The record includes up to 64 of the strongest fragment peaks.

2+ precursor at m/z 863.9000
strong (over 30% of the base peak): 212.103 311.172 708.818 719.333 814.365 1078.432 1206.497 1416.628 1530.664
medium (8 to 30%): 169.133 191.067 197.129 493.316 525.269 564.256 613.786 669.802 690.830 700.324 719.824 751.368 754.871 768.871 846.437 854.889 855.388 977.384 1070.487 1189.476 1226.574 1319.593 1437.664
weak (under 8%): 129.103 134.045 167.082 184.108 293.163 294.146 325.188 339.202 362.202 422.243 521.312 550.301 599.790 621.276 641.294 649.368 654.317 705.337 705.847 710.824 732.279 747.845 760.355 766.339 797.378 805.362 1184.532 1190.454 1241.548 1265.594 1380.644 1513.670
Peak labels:
- 134.045: y1
- 191.067: y2
- 977.384: y9
- 1078.432: y10
- 1206.497: y11
- 1416.628: y13
- 708.818: y13^2
- 1530.664: y14
- 814.365: y15^2
- 197.129: b2
- 311.172: b3
- 521.312: b5
- 649.368: b6
- 1380.644: b12
- 690.830: b12^2
- 1437.664: b13
- 719.333: b13^2
- 768.871: b14^2
- 797.378: b15^2
- 805.362: y15-18^2
- 293.163: b3-18
- 294.146: b3-17
- 710.824: b13-17^2
- 760.355: b14-17^2
- 169.133: a2
- 493.316: a5
- 854.889: prec-18^2
- 855.388: prec-17^2
- 184.108: internal PN-28
- 212.103: internal PN
- 325.188: internal NPL
- 339.202: internal PLQ
- 422.243: internal PNPL
- 550.301: internal PNPLQ
First choice: VPNPLQTDRDEDGVGD 99%
PTMs: none; Formula: C70H111N21O30; Monoisotopic mass: 1725.7806 Da; From protein: Thrombospondin-3 (THBS3, P49746); Location: 581-596; Neutral mass: 1725.785 Da

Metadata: Source species: Homo sapiens. Fragmentation type: HCD.